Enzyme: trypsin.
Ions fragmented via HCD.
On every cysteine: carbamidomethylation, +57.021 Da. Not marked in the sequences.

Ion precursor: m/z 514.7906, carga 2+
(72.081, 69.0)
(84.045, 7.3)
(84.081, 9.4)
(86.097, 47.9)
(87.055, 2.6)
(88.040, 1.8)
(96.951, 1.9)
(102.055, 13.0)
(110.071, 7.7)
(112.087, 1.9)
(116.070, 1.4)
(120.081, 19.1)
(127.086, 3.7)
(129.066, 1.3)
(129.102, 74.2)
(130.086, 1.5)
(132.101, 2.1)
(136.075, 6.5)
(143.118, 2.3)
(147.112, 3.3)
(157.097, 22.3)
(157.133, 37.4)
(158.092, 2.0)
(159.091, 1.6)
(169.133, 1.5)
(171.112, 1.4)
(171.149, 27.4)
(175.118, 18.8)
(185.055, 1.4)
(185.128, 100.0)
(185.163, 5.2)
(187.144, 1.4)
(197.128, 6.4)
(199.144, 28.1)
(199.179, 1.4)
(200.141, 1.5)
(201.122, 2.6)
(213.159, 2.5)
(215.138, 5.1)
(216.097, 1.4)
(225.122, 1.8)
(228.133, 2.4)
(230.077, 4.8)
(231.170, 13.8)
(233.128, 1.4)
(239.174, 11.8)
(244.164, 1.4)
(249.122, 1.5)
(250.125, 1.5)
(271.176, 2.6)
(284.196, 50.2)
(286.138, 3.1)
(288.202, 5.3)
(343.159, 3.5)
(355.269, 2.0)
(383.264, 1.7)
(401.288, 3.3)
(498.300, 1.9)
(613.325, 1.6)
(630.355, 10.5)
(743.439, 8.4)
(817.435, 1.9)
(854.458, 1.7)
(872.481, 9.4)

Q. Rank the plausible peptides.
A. GVELDNIIR - highly likely

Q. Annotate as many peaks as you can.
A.
ion	m/z
imm. V	72.081
imm. E-H2O	84.045
imm. L/I	86.097
imm. N	87.055
imm. D	88.040
imm. E	102.055
imm. R-NH3	112.087
a2	129.102
b2	157.097
y1-NH3	158.092
y1	175.118
NI internal	228.133
DN internal	230.077
y2-NH3	271.176
b3	286.138
y2	288.202
LDN internal	343.159
y3	401.288
y4-NH3	498.300
y5-NH3	613.325
y5	630.355
y6	743.439
b8	854.458
y7	872.481

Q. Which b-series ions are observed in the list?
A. b2, b3 and b8.

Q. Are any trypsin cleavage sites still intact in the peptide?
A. No.

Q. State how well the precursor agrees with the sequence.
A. Calculated m/z: 514.7904; error: +0.4 ppm.

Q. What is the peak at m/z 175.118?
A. mz=175.118; ion=y1; description=the last residue (R), charge 1+